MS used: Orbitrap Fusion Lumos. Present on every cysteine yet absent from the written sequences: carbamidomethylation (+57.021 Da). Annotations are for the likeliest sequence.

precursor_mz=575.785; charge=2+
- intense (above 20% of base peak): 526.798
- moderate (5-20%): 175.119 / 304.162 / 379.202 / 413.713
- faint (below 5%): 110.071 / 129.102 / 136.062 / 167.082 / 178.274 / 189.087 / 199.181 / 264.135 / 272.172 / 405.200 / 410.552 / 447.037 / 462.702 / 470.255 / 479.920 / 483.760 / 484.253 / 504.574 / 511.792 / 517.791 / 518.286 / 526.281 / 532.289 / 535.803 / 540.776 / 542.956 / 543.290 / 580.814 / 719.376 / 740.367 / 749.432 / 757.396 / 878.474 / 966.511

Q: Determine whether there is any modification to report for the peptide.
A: Yes, it has phosphorylation on S3.

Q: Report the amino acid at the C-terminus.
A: R, that is, arginine.

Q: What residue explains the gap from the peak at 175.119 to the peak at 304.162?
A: Subtraction gives 129.043, which matches the residue mass of glutamate (E) (129.043).

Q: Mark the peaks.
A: y1 (175.119) | a2 (199.181) | y2 (304.162) | y6 2+ (379.202) | y7-H3PO4 2+ (413.713) | y7 2+ (462.702) | y8-H3PO4 2+ (470.255) | p-H3PO4 2+ (526.798) | y6-NH3 (740.367) | b7-H3PO4 (749.432) | y6 (757.396) | b8-H3PO4 (878.474)

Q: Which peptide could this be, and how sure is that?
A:
1) LLS(ph)PAREER (confidence 0.99)

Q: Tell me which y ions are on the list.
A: y1, y2, y6 and y7.

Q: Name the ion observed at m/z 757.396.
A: The peak at m/z 757.396 is y6: the last 6 residues (PAREER), charge 1+.